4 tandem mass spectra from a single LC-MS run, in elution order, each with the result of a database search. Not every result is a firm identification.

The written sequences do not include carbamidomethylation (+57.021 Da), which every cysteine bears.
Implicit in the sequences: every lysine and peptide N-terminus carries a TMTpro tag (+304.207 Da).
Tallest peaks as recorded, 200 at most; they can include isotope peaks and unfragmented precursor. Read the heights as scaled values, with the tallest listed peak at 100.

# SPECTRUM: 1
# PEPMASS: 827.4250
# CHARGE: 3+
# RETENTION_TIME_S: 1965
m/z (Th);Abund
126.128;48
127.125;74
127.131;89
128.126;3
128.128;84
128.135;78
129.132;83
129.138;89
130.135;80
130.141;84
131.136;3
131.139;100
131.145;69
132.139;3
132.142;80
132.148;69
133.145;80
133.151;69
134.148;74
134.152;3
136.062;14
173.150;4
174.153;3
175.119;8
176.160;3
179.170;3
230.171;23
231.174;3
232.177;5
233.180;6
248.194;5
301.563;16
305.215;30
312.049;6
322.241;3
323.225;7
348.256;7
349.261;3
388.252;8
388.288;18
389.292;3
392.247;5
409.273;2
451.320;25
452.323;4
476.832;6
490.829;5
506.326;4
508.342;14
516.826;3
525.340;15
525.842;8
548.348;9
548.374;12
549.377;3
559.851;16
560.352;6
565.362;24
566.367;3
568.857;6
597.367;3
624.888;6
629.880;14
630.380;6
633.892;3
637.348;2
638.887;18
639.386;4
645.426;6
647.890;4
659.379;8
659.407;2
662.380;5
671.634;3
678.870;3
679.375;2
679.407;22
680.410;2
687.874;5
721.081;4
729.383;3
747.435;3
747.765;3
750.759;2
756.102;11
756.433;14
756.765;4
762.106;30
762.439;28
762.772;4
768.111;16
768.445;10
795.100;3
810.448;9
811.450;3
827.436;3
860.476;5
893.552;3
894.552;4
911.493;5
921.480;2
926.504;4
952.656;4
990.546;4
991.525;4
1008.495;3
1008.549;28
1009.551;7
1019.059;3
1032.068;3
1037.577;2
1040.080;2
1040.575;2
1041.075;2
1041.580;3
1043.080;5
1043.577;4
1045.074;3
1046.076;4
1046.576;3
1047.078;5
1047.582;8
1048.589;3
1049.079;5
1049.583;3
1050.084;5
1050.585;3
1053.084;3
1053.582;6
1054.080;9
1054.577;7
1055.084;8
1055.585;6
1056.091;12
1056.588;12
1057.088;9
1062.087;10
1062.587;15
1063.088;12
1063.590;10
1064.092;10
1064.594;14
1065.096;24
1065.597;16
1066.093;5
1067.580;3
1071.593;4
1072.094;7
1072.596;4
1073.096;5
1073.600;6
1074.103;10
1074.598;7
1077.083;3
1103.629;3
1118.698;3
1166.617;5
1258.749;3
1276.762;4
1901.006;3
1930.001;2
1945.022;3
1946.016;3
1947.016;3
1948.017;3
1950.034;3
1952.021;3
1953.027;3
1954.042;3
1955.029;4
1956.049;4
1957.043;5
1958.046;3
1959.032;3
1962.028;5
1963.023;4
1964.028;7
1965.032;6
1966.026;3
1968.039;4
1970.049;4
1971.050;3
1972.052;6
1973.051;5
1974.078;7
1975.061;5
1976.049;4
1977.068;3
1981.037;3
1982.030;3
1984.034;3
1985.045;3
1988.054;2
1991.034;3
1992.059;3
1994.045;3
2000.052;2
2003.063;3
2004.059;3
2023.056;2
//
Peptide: SRKS(+79.97)SGT(+79.97)PTMNGGK
How sure: 0.90
Runners-up: SRKSS(+79.97)GT(+79.97)PTMNGGK [0.10]
These differ only in where the modification sits.
Error: +2.2 ppm
Protein match: Fibroblast growth factor 12 (Fgf12, P61329)
Observed mass: 2479.253 Da
Residues whose order the peaks leave open: S4-T7
Assigned peaks under the best match: 131.139 = tag reporter; 127.131 = tag reporter; 129.138 = tag reporter; 130.141 = tag reporter; 128.128 = tag reporter; 129.132 = tag reporter; 130.135 = tag reporter; 132.142 = tag reporter; 133.145 = tag reporter; 128.135 = tag reporter; 134.148 = tag reporter; 127.125 = tag reporter; 131.145 = tag reporter; 133.151 = tag reporter; 132.148 = tag reporter; 126.128 = tag reporter; 305.215 = cleaved tag; 1008.549 = y7; 451.320 = y1; 565.362 = y3; 679.407 = y4; 525.340 = b4-H3PO4^2; 508.342 = y2; 548.348 = b2; 810.448 = y5; 525.842 = b4-H3PO4^2 M+1; 1009.551 = y7 M+1; 568.857 = b5-H3PO4^2; 662.380 = y4-NH3; 911.493 = y6; 687.874 = b7-H3PO4^2; 392.247 = b1; 490.829 = b3^2; 991.525 = y7-NH3; 990.546 = y7-H2O; 952.656 = a3; 452.323 = y1 M+1; 128.126 = tag reporter; 811.450 = y5 M+1; 131.136 = tag reporter; 132.139 = tag reporter; 566.367 = y3 M+1; 597.367 = b6-H3PO4^2; 134.152 = tag reporter; 1991.034 = y13-H3PO4; 680.410 = y4 M+1; 637.348 = b6-H2O^2

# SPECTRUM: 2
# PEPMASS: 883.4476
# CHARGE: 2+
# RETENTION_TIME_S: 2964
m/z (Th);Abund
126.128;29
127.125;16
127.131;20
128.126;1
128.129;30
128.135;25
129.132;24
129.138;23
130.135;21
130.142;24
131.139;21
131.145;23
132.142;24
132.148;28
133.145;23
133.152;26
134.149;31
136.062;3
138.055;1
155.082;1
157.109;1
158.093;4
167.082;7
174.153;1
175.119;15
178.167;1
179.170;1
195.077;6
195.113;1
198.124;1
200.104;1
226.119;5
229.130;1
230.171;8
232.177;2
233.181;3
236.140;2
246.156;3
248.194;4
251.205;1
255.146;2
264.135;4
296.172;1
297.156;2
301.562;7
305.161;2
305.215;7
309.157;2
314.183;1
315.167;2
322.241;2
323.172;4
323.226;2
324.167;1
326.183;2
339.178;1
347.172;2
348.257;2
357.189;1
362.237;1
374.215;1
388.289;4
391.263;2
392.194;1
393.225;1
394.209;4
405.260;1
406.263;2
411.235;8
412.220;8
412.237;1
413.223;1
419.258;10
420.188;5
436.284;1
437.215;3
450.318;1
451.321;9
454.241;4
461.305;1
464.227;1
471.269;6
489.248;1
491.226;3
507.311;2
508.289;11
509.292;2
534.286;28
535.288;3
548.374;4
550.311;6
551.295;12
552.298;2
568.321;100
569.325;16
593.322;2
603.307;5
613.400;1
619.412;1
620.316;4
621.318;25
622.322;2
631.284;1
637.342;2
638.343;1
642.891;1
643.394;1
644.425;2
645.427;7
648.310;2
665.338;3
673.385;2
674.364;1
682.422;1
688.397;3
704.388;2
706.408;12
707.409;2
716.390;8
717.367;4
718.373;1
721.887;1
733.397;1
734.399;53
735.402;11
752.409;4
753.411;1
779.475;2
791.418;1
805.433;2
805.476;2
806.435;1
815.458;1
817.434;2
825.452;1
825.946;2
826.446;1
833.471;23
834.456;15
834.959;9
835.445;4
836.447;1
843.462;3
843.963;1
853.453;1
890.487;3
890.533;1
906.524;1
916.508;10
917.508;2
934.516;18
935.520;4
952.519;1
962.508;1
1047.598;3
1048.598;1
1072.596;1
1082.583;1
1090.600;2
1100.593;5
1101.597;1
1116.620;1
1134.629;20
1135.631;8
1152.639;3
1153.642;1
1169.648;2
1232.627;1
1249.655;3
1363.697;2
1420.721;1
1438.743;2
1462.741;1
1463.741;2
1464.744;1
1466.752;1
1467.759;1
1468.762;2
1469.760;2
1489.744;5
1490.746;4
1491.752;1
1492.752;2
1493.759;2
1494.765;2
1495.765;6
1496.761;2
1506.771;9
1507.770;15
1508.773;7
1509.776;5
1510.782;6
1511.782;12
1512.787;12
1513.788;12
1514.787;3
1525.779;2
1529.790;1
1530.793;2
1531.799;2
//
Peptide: NDSIVTPS(+79.97)PPQAR
How sure: 0.50
Runners-up: NDSIVT(+79.97)PSPPQAR [0.45]
These differ only in where the modification sits.
Protein match: Mitochondrial fission factor (Mff, Q6PCP5)
Observed mass: 1764.881 Da
Assigned peaks under the best match: 568.321 = y5; 734.399 = b4; 134.149 = tag reporter; 128.129 = tag reporter; 126.128 = tag reporter; 132.148 = tag reporter; 534.286 = b2; 133.152 = tag reporter; 128.135 = tag reporter; 621.318 = b3; 130.142 = tag reporter; 129.132 = tag reporter; 132.142 = tag reporter; 129.138 = tag reporter; 131.145 = tag reporter; 133.145 = tag reporter; 833.471 = b5; 131.139 = tag reporter; 130.135 = tag reporter; 1134.629 = y11-H3PO4; 127.131 = tag reporter; 934.516 = b6; 569.325 = y5 M+1; 127.125 = tag reporter; 834.456 = prec-H3PO4^2; 175.119 = y1; 706.408 = a4; 551.295 = y5-NH3; 735.402 = b4 M+1; 916.508 = b6-H2O; 419.258 = b1; 834.959 = prec-H3PO4^2 M+1; 1135.631 = y11-H3PO4 M+1; 716.390 = b4-H2O; 305.215 = cleaved tag; 471.269 = y4; 1100.593 = b8-H3PO4; 603.307 = b3-H2O; 226.119 = PQ internal; 394.209 = PPQA internal; 935.520 = b6 M+1; 454.241 = y4-NH3; 835.445 = y8-H3PO4; 158.093 = y1-NH3; 323.172 = PPQ internal; 1249.655 = y12-H3PO4; 246.156 = y2; 1047.598 = y10-H3PO4; 535.288 = b2 M+1; 917.508 = b6-H2O M+1; 805.476 = a5; 391.263 = a1; 637.342 = y6-H3PO4; 622.322 = b3 M+1; 297.156 = PQA internal; 552.298 = y5-NH3 M+1; 593.322 = a3; 707.409 = a4 M+1; 906.524 = a6; 374.215 = y3; 1048.598 = y10-H3PO4 M+1; 128.126 = tag reporter; 357.189 = y3-NH3; 198.124 = PQ-CO internal; 229.130 = y2-NH3; 815.458 = b5-H2O; 1101.597 = b8-H3PO4 M+1; 836.447 = y8-H3PO4 M+1; 200.104 = QA internal; 195.113 = PP internal; 638.343 = y6-H3PO4 M+1; 157.109 = y1-H2O

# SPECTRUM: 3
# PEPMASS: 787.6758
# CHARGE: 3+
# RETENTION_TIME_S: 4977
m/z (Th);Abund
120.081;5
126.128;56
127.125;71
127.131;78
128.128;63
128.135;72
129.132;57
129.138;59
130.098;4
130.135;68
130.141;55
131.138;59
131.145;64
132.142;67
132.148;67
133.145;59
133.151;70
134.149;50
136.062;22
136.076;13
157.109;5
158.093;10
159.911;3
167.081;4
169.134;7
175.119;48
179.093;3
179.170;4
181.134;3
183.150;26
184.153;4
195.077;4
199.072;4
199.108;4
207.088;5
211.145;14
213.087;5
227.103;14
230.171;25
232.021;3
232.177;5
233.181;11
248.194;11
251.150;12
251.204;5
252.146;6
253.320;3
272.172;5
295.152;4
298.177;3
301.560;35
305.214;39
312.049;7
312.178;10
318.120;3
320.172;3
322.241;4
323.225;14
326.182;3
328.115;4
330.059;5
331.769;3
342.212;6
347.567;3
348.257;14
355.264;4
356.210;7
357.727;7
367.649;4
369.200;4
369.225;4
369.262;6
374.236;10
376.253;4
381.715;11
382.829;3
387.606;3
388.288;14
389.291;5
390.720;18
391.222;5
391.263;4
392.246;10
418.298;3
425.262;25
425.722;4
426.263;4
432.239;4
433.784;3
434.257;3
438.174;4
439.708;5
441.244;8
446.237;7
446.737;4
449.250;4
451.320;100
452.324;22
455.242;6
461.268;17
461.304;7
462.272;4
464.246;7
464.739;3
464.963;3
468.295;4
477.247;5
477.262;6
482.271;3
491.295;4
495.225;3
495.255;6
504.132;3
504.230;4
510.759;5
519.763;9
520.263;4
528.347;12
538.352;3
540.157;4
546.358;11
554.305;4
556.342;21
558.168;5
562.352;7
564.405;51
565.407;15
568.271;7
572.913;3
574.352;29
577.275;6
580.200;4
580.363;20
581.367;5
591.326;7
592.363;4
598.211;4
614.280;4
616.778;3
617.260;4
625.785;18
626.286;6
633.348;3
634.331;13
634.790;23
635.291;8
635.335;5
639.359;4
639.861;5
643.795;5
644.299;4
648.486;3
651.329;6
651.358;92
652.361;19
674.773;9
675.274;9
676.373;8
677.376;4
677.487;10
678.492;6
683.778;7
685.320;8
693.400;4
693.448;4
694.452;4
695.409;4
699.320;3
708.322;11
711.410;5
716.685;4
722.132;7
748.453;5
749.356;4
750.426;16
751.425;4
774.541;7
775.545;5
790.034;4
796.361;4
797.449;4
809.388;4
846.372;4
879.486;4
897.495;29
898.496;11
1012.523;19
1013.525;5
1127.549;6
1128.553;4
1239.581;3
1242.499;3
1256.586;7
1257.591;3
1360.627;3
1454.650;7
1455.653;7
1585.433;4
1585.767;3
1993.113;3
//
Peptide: SS(+79.97)IHS(+79.97)EEDDFVPELHR
How sure: 0.90
Runners-up: S(+79.97)SIHS(+79.97)EEDDFVPELHR [0.10]
These differ only in where the modification sits.
Error: +0.3 ppm
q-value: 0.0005
Protein match: Rho GTPase-activating protein 32 (Arhgap32, Q811P8)
Observed mass: 2360.006 Da
Residues whose order the peaks leave open: S2-H4, S5-E6
Assigned peaks under the best match: 651.358 = y5; 127.131 = tag reporter; 128.135 = tag reporter; 127.125 = tag reporter; 133.151 = tag reporter; 130.135 = tag reporter; 132.148 = tag reporter; 132.142 = tag reporter; 131.145 = tag reporter; 128.128 = tag reporter; 129.138 = tag reporter; 133.145 = tag reporter; 131.138 = tag reporter; 129.132 = tag reporter; 126.128 = tag reporter; 130.141 = tag reporter; 134.149 = tag reporter; 175.119 = y1; 305.214 = cleaved tag; 897.495 = y7; 574.352 = b3-H3PO4; 425.262 = y3; 1012.523 = y8; 652.361 = y5 M+1; 461.268 = b2-H3PO4; 750.426 = y6; 634.331 = y5-NH3; 898.496 = y7 M+1; 312.178 = y2; 158.093 = y1-NH3; 392.246 = b1; 356.210 = b4-H3PO4^2; 683.778 = b9-H3PO4^2; 1256.586 = y10; 1455.653 = y12-H3PO4 M+1; 1454.650 = y12-H3PO4; 1127.549 = y9; 477.247 = PELH internal; 635.335 = y5-NH3 M+1; 439.708 = b5-H3PO4^2; 120.081 = immonium F; 711.410 = b4-H3PO4; 1013.525 = y8 M+1; 157.109 = y1-H2O; 504.230 = b6-H3PO4^2; 295.152 = y2-NH3; 796.361 = y13-H3PO4^2; 879.486 = y7-H2O; 1128.553 = y9 M+1; 554.305 = y4; 462.272 = b2-H3PO4 M+1; 426.263 = y3 M+1; 751.425 = y6 M+1; 809.388 = b4; 449.250 = y7^2; 1257.591 = y10 M+1; 326.182 = y5^2; 633.348 = y5-H2O

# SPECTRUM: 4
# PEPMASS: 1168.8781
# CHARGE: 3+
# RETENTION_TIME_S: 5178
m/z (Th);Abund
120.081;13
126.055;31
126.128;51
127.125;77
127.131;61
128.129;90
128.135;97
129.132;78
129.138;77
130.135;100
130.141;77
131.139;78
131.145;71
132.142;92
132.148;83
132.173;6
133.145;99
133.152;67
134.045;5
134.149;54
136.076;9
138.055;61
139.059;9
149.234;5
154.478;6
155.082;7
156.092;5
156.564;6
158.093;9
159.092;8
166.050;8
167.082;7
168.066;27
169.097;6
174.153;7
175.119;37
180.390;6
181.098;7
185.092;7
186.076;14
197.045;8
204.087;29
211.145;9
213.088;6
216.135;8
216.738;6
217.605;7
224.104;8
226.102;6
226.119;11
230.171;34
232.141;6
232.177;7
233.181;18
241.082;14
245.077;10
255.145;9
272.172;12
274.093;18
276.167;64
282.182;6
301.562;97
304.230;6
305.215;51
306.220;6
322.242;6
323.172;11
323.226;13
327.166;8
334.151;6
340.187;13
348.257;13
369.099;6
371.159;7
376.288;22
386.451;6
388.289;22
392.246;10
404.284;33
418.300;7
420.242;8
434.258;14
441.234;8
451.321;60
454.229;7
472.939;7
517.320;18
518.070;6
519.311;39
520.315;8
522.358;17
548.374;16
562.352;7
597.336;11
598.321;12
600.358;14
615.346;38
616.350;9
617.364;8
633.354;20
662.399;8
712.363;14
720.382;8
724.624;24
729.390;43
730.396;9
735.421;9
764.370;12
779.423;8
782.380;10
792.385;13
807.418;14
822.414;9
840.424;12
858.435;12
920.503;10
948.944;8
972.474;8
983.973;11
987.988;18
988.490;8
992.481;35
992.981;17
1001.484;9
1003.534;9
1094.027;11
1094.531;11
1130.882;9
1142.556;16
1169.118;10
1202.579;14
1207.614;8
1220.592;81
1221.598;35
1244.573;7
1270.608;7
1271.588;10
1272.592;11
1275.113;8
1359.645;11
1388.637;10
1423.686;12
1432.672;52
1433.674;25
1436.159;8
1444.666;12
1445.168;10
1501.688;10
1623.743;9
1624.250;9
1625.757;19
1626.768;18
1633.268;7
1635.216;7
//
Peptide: VDNSSLTGESEPQTRS(+79.97)PDFTNENPLETR
How sure: 0.98
Error: +3.2 ppm
Protein match: Sodium/potassium-transporting ATPase subunit alpha-1 (Atp1a1, Q8VDN2)
Observed mass: 3503.612 Da
Residues whose order the peaks leave open: T7-E9, S10-E11, P12-S16, P17-D18, F19-T20, P24-E26
Assigned peaks: 130.135 = tag reporter; 133.145 = tag reporter; 128.135 = tag reporter; 132.142 = tag reporter; 128.129 = tag reporter; 132.148 = tag reporter; 1220.592 = y10; 131.139 = tag reporter; 129.132 = tag reporter; 127.125 = tag reporter; 129.138 = tag reporter; 130.141 = tag reporter; 131.145 = tag reporter; 133.152 = tag reporter; 276.167 = y2; 127.131 = tag reporter; 134.149 = tag reporter; 1432.672 = y12; 126.128 = tag reporter; 305.215 = cleaved tag; 729.390 = y6; 519.311 = b2; 615.346 = y5; 175.119 = y1; 1221.598 = y10 M+1; 992.481 = y17-H3PO4^2; 404.284 = b1; 1433.674 = y12 M+1; 376.288 = a1; 633.354 = b3; 987.988 = b16-H3PO4^2; 992.981 = y17-H3PO4^2 M+1; 1202.579 = y10-H2O; 712.363 = y6-NH3; 807.418 = b5; 120.081 = immonium F; 340.187 = PLE internal; 598.321 = y5-NH3; 1423.686 = b11; 1444.666 = y26-H3PO4^2; 858.435 = y7; 840.424 = y7-H2O; 597.336 = y5-H2O; 1094.027 = b18-H3PO4^2; 226.119 = PQ internal; 1094.531 = b18-H3PO4^2 M+1; 1445.168 = y26-H3PO4^2 M+1; 920.503 = b6; 1501.688 = y13-H3PO4; 730.396 = y6 M+1; 158.093 = y1-NH3; 1003.534 = b7-H2O; 211.145 = PL internal; 616.350 = y5 M+1; 972.474 = y8; 720.382 = b4; 441.234 = PLET internal; 1275.113 = b21-H3PO4^2; 1207.614 = b9; 779.423 = a5; 520.315 = b2 M+1; 988.490 = b16-H3PO4^2 M+1; 327.166 = PQT internal; 185.092 = PD-CO internal; 454.229 = ENPL internal; 213.088 = PD internal; 306.220 = cleaved tag M+1

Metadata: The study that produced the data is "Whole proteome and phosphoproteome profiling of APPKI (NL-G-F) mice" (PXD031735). This sample is of Mus musculus origin. Brain proteome and phosphoproteome of APP knock-in (NL-G-F) mice were profiled with TMT labelling and compared with wild type controls to understand molecular changes in amyloid pathology. The sample: material: brain. Digest: trypsin. The instrument in this experiment was Q Exactive HF; ions were fragmented by HCD.